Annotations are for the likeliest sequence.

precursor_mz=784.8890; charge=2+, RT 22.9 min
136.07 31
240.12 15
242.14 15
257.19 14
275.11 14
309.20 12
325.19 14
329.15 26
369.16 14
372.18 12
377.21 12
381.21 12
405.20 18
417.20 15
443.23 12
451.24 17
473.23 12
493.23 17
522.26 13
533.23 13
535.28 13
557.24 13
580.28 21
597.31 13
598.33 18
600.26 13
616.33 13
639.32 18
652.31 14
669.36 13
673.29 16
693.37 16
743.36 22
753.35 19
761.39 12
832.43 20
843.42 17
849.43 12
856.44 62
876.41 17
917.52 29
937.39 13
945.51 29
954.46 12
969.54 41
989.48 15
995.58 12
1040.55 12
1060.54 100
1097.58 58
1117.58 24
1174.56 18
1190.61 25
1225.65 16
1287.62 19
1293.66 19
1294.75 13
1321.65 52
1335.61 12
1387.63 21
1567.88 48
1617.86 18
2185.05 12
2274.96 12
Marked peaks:
417.20	y(4)+
580.28	y(5)+
693.37	y(6)+
856.44	y(7)+
969.54	y(8)+
1040.55	y(9)+
1097.58	y(10)+
1225.65	y(11)+
600.26	b(6)+
876.41	b(8)+
989.48	b(9)+
1321.65	y(12)-NH3+
136.07	imm(Y)
Putative IDs:
#1 DDLQGAIYIYNGRA: 99%
Formula: C69H105N19O23; Intensity explained: 28%; Bonds covered: 8 of 13; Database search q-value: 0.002; Protein match: Integrin alpha-4 (ITGA4, P13612); Residues: 394-407; Taxon: Homo sapiens; Measured neutral mass: 1567.763 Da

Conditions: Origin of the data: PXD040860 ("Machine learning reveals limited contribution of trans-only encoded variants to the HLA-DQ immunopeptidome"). The sample was sourced from Homo sapiens. The sample: run type: fraction series; strain: IHW09013; material: HLA-homozygous B lymphoblastoid cells; medium: RPMI with 15% fetal bovine serum and sodium pyruvate; extract: HLA-DQ-bound peptides (SPVL3 antibody affinity eluate); fraction: RP-HPLC fraction 22. Digestion enzyme: none used. Mass spectrometer used: TripleTOF 5600.